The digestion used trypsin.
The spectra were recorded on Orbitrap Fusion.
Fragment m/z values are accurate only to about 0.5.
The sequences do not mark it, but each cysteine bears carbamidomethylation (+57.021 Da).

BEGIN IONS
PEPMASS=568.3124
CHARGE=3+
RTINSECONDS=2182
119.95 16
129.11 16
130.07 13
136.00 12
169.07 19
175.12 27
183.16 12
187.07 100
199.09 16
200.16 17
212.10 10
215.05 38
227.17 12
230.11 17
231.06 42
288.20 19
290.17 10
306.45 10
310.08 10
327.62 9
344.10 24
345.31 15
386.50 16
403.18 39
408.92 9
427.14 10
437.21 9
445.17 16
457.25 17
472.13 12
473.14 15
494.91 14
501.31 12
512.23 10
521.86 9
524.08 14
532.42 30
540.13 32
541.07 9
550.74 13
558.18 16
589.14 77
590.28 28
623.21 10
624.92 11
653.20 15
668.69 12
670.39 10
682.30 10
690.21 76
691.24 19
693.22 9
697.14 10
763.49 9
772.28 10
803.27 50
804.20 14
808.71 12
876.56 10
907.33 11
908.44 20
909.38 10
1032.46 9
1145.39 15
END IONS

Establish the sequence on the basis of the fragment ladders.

The precursor at m/z 568.3124 with charge 3+ has a neutral mass of 1701.915 Da.

y series from the C-terminal end, starting value H2O + H+ (19.018):
y1 175.12: +156.10 = R
y2 290.17: +115.05 = D
y3 403.18: +113.01 = L/I
y ion 589.14: +185.96 = a mass that would fit W, or A + D, or E + G, or S + V
y ion 690.21: +101.07 = T
y ion 803.27: +113.06 = L/I
y ion 1032.46: +229.19 = a mass that would fit D + N, or K/Q + T
y ion 1145.39: +112.93 = L/I
Remaining mass between the last y ion and MH+: 557.53 = a stretch of undetermined residues

b-ion ladder, read starting at the N-terminus, from a single proton (1.007):
b2 215.05: +214.04 = a mass that would fit D + V, or L/I + T
b4 445.17: +230.12 = a mass that would fit D + D, or E + T, or M + V
b5 558.18: +113.01 = L/I
b7 772.28: +214.10 = a mass that would fit D + V, or L/I + T

Between the cleavages of b 772.28 and y 1032.46, by the precursor mass: 100.81 = T
Between the cleavages of b 772.28 and y 803.27, by the precursor mass: 128.38 = K/Q

These singly charged ions give only part of the sequence: [214.04][230.12]LLT(K/Q)LT[185.96]LDR. Leu and Ile weigh the same, so both are written L.

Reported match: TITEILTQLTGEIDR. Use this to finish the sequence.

214.04 = TI (calculated 214.132)
230.12 = TE (calculated 230.090)
185.96 = GE (calculated 186.064)
Total: 1701.915 Da calculated, 1701.915 Da from the precursor.

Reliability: 0.99
Identified fragments: 175.12 = y1; 290.17 = y2; 403.18 = y3; 589.14 = y5; 690.21 = y6; 803.27 = y7; 1032.46 = y9; 1145.39 = y10; 215.05 = b2; 445.17 = b4; 558.18 = b5; 772.28 = b7; 427.14 = b4-H2O; 540.13 = b5-H2O; 187.07 = a2; 288.20 = a3; 541.07 = b5-H2O isotope; 590.28 = y5 isotope; 691.24 = y6 isotope; 804.20 = y7 isotope